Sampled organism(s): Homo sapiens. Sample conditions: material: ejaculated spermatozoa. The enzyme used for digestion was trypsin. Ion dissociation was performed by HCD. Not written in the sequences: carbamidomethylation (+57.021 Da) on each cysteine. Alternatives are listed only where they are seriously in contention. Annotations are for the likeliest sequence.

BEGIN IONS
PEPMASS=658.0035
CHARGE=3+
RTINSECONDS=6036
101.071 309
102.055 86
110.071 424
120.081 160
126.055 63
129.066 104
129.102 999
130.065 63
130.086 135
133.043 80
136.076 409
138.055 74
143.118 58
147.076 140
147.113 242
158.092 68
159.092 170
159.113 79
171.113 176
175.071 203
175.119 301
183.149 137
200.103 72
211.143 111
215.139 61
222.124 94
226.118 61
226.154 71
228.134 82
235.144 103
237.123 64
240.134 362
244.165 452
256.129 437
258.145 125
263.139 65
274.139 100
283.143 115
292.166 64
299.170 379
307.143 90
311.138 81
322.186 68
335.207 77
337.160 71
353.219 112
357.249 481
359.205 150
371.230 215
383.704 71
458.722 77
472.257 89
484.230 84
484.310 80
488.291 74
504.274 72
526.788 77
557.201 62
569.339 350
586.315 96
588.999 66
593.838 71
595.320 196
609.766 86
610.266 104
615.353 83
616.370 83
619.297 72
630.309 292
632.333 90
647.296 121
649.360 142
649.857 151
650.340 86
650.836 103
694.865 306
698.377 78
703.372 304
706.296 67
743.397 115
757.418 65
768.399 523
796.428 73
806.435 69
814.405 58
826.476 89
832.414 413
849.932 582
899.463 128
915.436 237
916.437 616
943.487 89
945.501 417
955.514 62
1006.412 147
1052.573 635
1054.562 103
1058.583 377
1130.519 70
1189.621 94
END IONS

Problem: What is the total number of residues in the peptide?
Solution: Its length is 17 residues.

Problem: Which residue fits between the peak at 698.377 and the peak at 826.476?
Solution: Gap of 128.099 observed, consistent with residue mass 128.095 for lysine (K).

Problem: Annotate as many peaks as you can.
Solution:
175.119  y1 +R
359.205  y3 +PS
569.339  y5 +PL
698.377  y6 +E
826.476  y7 +K
955.514  y8 +E
1052.573  y9 +P
526.788  y9++
1189.621  y10 +H
595.320  y10++
694.865  y12++ +AQ
768.399  y13++ +F
849.932  y14++ +Y
899.463  y15++ +V
175.071  b2 +SS
274.139  b3 +V
158.092  y1-NH3
228.134  y4-NH3++
586.315  y10-H2O++
650.340  y11-H2O++
650.836  y11-NH3++
256.129  b3-H2O
147.076  a2
337.160  internal AQH
484.230  internal FAQH
101.071  Imm-Q
102.055  Imm-E
110.071  Imm-H
120.081  Imm-F
136.076  Imm-Y

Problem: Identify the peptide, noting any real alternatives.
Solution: SSVYFAQHPEKEPLPSR
Probability: 0.99

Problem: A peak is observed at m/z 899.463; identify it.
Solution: The ion y15++ gives the peak at m/z 899.463; it corresponds to the last 15 residues (VYFAQHPEKEPLPSR), charge 2+.

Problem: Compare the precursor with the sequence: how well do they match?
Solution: The m/z should be 658.0023 in theory, so the error is +1.8 ppm.